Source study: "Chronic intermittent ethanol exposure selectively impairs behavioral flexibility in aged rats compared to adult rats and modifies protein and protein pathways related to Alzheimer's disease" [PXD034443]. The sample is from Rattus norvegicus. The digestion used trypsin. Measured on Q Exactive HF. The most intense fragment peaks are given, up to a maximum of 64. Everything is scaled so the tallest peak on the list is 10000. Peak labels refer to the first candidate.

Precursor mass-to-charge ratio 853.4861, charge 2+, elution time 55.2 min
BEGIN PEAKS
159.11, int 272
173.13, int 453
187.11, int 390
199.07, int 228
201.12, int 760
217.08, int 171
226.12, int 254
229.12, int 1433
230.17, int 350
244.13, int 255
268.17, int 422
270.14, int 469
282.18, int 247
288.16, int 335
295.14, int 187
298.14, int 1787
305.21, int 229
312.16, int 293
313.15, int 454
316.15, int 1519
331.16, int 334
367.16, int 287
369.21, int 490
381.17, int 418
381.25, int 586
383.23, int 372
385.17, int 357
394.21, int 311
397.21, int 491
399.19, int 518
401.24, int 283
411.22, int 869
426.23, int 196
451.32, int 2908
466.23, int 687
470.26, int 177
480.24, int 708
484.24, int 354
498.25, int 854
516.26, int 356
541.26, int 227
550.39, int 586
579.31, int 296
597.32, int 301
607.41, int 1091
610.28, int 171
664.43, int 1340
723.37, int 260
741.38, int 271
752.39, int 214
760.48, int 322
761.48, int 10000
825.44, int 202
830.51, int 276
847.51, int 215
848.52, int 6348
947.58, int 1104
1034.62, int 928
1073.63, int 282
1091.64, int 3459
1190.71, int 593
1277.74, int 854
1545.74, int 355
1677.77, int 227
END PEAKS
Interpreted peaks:
internal-SV-CO 159.11
internal-SV 187.11
internal-ES-H2O 199.07
a2 201.12
internal-ES 217.08
internal-SVG-H2O 226.12
b2 229.12
internal-SVG 244.13
a3 288.16
b3-H2O 298.14
tag ion 305.21
b3 316.15
internal-SVGS 331.16
b4-H2O 411.22
y1 451.32
b5-H2O 498.25
b5 516.26
y2 550.39
b6-H2O 597.32
y3 607.41
y4 664.43
b8-H2O 741.38
y5 761.48
y6-H2O 830.51
y6 848.52
y7 947.58
y8 1034.62
y9-H2O 1073.63
y9 1091.64
y10 1190.71
y11 1277.74
Best hit: VESISVGSVSPGGVK[TMTpro] (confidence 0.99)
Mods: a TMTpro tag on K15 | Theoretical neutral mass: 1704.9583 Da | Order taken from the database: V1-E2